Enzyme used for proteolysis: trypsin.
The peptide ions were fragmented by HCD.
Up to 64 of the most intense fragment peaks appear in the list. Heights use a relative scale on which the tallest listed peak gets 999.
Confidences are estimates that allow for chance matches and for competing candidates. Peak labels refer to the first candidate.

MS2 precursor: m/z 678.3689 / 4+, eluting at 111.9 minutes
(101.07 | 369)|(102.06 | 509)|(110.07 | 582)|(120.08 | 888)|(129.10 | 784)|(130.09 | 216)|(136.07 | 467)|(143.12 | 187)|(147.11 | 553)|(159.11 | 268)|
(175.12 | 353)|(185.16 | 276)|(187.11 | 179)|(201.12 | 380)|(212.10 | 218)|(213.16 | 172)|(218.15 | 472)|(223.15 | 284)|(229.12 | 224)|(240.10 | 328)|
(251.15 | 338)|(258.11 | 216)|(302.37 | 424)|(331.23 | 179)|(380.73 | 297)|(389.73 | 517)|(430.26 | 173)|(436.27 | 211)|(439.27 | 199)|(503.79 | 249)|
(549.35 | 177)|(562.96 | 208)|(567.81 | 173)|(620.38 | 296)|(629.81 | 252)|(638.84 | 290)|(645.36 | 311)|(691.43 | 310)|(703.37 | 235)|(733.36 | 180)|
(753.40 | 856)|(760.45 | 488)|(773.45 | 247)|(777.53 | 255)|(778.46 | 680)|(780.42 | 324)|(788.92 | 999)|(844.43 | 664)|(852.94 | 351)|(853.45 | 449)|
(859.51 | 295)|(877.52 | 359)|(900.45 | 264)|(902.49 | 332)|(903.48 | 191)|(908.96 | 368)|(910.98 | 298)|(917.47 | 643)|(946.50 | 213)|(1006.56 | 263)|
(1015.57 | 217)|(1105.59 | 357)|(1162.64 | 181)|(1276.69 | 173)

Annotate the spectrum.
101.07	imm. Q
102.06	imm. E
110.07	imm. H
120.08	imm. F
129.10	y1-H2O
130.09	y1-NH3
147.11	y1
159.11	internal SV-CO
185.16	internal VL-CO
187.11	internal SV
201.12	y2-NH3
213.16	internal VL
218.15	y2
229.12	internal VE
240.10	internal EQ-H2O
258.11	internal EQ
331.23	y3
380.73	b8-H2O 2+
389.73	b8 2+
430.26	b9-H2O 2+
436.27	b4
439.27	b9 2+
503.79	b10 2+
549.35	b5
567.81	b11 2+
620.38	b6
638.84	y11 2+
645.36	y6
691.43	b7
753.40	y13 2+
760.45	b8-H2O
773.45	y7
778.46	b8
780.42	y14-NH3 2+
788.92	y14 2+
844.43	y15-NH3 2+
852.94	y15 2+
853.45	y15 2+ M+1
859.51	b9-H2O
877.52	b9
902.49	y8
903.48	y8 M+1
908.96	y16-NH3 2+
917.47	y16 2+
1006.56	b10
1015.57	y9
1162.64	y10
1276.69	y11

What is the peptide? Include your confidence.
KAHVLAASVEQATQNFLEKGEQIAK
Confidence: very high
Not ruled out: none in contention

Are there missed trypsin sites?
2, located after K1 and K19.

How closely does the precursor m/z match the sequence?
Taking 678.3685 as the calculated m/z, the error equals +0.6 ppm.

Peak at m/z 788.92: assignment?
The signal at m/z 788.92 corresponds to y14 2+, namely the last 14 residues (ATQNFLEKGEQIAK), charge 2+.

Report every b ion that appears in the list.
b4, b5, b6, b7, b8, b9, b10 and b11.